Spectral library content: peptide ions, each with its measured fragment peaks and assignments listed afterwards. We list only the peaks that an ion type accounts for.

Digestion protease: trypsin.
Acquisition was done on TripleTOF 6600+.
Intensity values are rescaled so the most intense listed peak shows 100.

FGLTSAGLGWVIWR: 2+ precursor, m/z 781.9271
175.118	16	y1
205.097	16	b2
228.133	7	int(GLG)
318.187	33	b3
361.194	33	y2
419.231	16	b4
559.282	49	b6-18
634.327	24	b7
747.414	18	b8
759.432	33	y5
816.454	100	y6
986.549	97	y8
1057.605	57	y9
1144.625	66	y10
1245.689	57	y11
Chance of being right: 0.99

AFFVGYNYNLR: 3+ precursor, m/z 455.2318
219.110	33	b2
402.242	100	y3
522.267	67	b5
565.304	80	y4
Chance of being right: 0.99